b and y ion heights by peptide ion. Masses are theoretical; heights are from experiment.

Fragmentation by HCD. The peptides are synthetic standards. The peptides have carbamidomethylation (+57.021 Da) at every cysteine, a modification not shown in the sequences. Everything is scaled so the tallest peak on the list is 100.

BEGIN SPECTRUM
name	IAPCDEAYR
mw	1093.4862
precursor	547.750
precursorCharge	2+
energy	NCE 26
                   mz RelativeIntensity [%]            annotation
=================================================================
              175.119                   0.4                    y1
              185.128                   5.2                    b2
              282.181                   0.1                    b3
              338.182                   0.2                    y2
              407.163                   0.5                  y6++
              409.219                   0.5                    y3
              455.690                 100.0                  y7++
              491.208                   5.0                  y8++
              538.262                   1.0                    y4
              557.239                   0.1                    b5
              653.289                   3.5                    y5
              813.320                   4.0                    y6
              910.372                  15.3                    y7
              981.409                   0.8                    y8
END SPECTRUM

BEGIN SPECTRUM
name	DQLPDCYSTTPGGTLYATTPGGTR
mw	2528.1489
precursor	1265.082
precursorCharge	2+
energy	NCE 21
                   mz RelativeIntensity [%]            annotation
=================================================================
              175.119                   4.0                    y1
              244.093                  11.9                    b2
              276.167                   1.4                    y2
              333.188                   2.3                    y3
              357.177                   9.2                    b3
              390.210                   1.5                    y4
              454.230                   0.7                    b4
              487.262                  86.8                    y5
              569.257                   2.5                    b5
              588.310                  29.2                    y6
              689.358                  20.6                    y7
              729.287                   5.1                    b6
              760.395                  26.1                    y8
              892.351                  34.4                    b7
              923.458                  15.9                    y9
              979.383                   8.4                    b8
              980.957                   0.5                 y19++
             1036.542                   6.0                   y10
             1080.430                   9.1                    b9
             1086.997                  96.6                 y21++
             1137.590                   2.8                   y11
             1143.539                  20.7                 y22++
             1181.478                  50.7                   b10
             1194.611                   3.4                   y12
             1207.568                   2.5                 y23++
             1251.633                   3.0                   y13
             1278.531                   0.6                   b11
             1335.552                   1.8                   b12
             1348.686                 100.0                   y14
             1392.574                   1.1                   b13
             1449.733                  14.4                   y15
             1493.621                   2.4                   b14
             1550.781                   6.8                   y16
             1606.705                   4.2                   b15
             1637.813                  10.4                   y17
             1769.769                   4.9                   b16
             1800.876                   3.1                   y18
             1840.806                   3.6                   b17
             1941.854                   3.4                   b18
             1960.907                   0.9                   y19
END SPECTRUM

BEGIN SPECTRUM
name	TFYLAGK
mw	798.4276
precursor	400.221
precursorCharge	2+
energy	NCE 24
                   mz RelativeIntensity [%]            annotation
=================================================================
              147.113                   7.4                    y1
              204.134                   7.9                    y2
              249.123                  19.6                    b2
              275.171                  13.6                    y3
              388.255                  12.9                    y4
              551.319                 100.0                    y5
              698.387                   8.9                    y6
END SPECTRUM

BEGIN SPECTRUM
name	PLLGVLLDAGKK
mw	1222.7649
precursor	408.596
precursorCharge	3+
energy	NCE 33
                   mz RelativeIntensity [%]            annotation
=================================================================
              147.113                   8.2                    y1
              202.137                   6.4                  y4++
              211.144                  37.2                    b2
              259.650                   5.8                  y5++
              275.208                  11.0                    y2
              316.192                   5.7                  y6++
              324.228                  22.1                    b3
              332.229                  21.5                    y3
              372.734                   3.3                  y7++
              381.250                  59.4                    b4
              403.266                  56.6                    y4
              422.269                   1.4                  y8++
              450.779                   2.1                  y9++
              480.318                  75.6                    b5
              507.321                   1.7                 y10++
              518.293                 100.0                    y5
              593.402                  26.9                    b6
              631.377                  49.0                    y6
              744.461                  14.3                    y7
              821.513                   0.7                    b8
              843.530                   2.3                    y8
              900.551                  11.2                    y9
             1013.635                   0.7                   y10
END SPECTRUM

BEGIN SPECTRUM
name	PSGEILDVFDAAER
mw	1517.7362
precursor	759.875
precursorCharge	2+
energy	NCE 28
                   mz RelativeIntensity [%]            annotation
=================================================================
              175.119                  35.7                    y1
              185.092                  40.3                    b2
              242.114                  12.7                    b3
              371.156                  87.6                    b4
              446.236                  25.4                    y4
              484.240                  75.1                    b5
              561.263                  15.0                    y5
              597.324                  24.9                    b6
              708.331                  44.3                    y6
              712.351                  24.8                    b7
              807.400                  29.2                    y7
              922.427                  90.0                    y8
             1035.510                 100.0                    y9
             1148.595                  46.3                   y10
             1334.659                  33.3                   y12
             1421.691                  16.0                   y13
END SPECTRUM

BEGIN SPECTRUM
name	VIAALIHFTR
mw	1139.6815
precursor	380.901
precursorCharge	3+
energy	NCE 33
                   mz RelativeIntensity [%]            annotation
=================================================================
              175.119                  15.1                    y1
              212.121                   0.3                  y3++
              213.160                   9.3                    b2
              276.167                  11.3                    y2
              280.651                  64.9                  y4++
              284.197                   1.0                    b3
              337.193                  18.5                  y5++
              355.234                   0.6                    b4
              393.735                  10.1                  y6++
              423.235                  48.4                    y3
              429.253                  11.0                  y7++
              464.772                   8.4                  y8++
              521.314                   0.4                  y9++
              560.294                 100.0                    y4
              673.378                  46.5                    y5
              786.462                  17.3                    y6
              857.499                  11.2                    y7
              928.536                   5.6                    y8
END SPECTRUM